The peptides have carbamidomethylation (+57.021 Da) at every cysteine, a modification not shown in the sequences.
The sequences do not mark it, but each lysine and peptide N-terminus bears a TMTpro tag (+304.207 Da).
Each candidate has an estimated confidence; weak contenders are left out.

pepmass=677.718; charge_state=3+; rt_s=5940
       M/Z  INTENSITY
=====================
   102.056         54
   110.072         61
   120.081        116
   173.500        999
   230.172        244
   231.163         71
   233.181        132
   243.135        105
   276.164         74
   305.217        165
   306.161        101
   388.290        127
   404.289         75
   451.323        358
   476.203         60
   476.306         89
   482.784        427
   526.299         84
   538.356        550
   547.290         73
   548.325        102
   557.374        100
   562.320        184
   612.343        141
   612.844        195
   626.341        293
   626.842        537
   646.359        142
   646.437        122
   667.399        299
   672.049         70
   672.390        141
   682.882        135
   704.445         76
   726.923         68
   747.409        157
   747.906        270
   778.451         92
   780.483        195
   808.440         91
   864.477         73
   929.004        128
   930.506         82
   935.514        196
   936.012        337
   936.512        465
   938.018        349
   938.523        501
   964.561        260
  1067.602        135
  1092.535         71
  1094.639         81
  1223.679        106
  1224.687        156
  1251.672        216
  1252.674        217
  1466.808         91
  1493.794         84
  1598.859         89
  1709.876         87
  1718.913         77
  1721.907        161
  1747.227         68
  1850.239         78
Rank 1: RIFQDSAELESK (99%)
Formula: C77[13C]14H149N19[15N]4O28 | Calculated mass: 2030.1293 Da | Cleavages seen: 7 of 11 | Observed mass: 2030.132 Da
Explained peaks:
102.06 immonium E
120.08 immonium F
231.16 b1^2+
305.22 cleaved tag
451.32 y1
482.78 b5^2+
526.30 b6^2+
538.36 y2
557.37 b2-NH3
626.34 b8^2+
667.40 y3
672.05 precursor-NH3^3+
682.88 b9^2+
704.45 b3-NH3
747.41 b10^2+
747.91 b10^2+ iso1
780.48 y4
964.56 b5
1067.60 y7
1223.68 a8
1224.69 a8 iso1
1251.67 b8
1252.67 b8 iso1
1493.79 b10

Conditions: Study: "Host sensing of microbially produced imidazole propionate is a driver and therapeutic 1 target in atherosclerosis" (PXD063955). The sample is from Mus musculus. Enzyme: trypsin. Note that the data were acquired on Orbitrap Fusion with HCD fragmentation.